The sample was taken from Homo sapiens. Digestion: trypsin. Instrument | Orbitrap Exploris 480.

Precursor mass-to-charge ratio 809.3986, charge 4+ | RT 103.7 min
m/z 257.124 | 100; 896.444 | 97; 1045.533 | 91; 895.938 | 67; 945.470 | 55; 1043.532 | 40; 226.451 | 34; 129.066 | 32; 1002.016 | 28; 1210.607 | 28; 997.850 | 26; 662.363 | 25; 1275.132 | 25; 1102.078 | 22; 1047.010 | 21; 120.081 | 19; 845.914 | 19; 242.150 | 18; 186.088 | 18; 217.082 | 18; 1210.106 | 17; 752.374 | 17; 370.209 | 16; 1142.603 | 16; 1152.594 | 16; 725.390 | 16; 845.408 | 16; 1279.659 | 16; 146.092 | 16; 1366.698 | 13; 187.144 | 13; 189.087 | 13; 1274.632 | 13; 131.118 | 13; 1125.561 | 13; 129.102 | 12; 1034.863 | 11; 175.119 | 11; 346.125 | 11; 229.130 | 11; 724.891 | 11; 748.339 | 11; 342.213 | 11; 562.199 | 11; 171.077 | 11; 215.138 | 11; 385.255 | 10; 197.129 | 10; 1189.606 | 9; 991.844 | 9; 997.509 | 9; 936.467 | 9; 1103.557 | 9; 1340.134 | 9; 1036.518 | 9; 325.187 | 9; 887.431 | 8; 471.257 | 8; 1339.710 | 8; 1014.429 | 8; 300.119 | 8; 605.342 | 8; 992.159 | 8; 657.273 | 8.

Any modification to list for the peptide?
No modification to report.

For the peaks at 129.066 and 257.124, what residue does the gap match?
Here the gap is 128.058, a match for glutamine (Q) with its residue mass of 128.059.

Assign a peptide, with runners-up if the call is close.
AGQLTSEEDTLSLVTADHSHVFSFGGYPLR, very high, 99%

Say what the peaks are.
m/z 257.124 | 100 [b3]; 896.444 | 97 [y16 2+ isotope]; 1045.533 | 91 [y19 2+]; 895.938 | 67 [y16 2+]; 945.470 | 55 [y17 2+]; 1043.532 | 40 [y9]; 226.451 | 34 [unassigned]; 129.066 | 32 [b2]; 1002.016 | 28 [y18 2+]; 1210.607 | 28 [y22 2+ isotope]; 997.850 | 26 [unassigned]; 662.363 | 25 [y6]; 1275.132 | 25 [y23 2+ isotope]; 1102.078 | 22 [y20 2+]; 1047.010 | 21 [unassigned]; 120.081 | 19 [imm F]; 845.914 | 19 [y15 2+ isotope]; 242.150 | 18 [int QL]; 186.088 | 18 [int GQ]; 217.082 | 18 [int SE]; 1210.106 | 17 [y22 2+]; 752.374 | 17 [y13 2+]; 370.209 | 16 [b4]; 1142.603 | 16 [y10]; 1152.594 | 16 [y21 2+]; 725.390 | 16 [unassigned]; 845.408 | 16 [y15 2+]; 1279.659 | 16 [y11]; 146.092 | 16 [unassigned]; 1366.698 | 13 [y12]; 187.144 | 13 [int LT-CO]; 189.087 | 13 [int TS]; 1274.632 | 13 [y23 2+]; 131.118 | 13 [unassigned]; 1125.561 | 13 [y10-NH3]; 129.102 | 12 [unassigned]; 1034.863 | 11 [unassigned]; 175.119 | 11 [y1]; 346.125 | 11 [int SEE]; 229.130 | 11 [a3]; 724.891 | 11 [unassigned]; 748.339 | 11 [unassigned]; 342.213 | 11 [a4]; 562.199 | 11 [unassigned]; 171.077 | 11 [int TS-H2O]; 215.138 | 11 [int LT]; 385.255 | 10 [y3]; 197.129 | 10 [int LT-H2O]; 1189.606 | 9 [unassigned]; 991.844 | 9 [unassigned]; 997.509 | 9 [unassigned]; 936.467 | 9 [y17-H2O 2+]; 1103.557 | 9 [unassigned]; 1340.134 | 9 [unassigned]; 1036.518 | 9 [y19-H2O 2+]; 325.187 | 9 [unassigned]; 887.431 | 8 [y16-NH3 2+]; 471.257 | 8 [b5]; 1339.710 | 8 [unassigned]; 1014.429 | 8 [b10-H2O]; 300.119 | 8 [unassigned]; 605.342 | 8 [y5]; 992.159 | 8 [unassigned]; 657.273 | 8 [unassigned].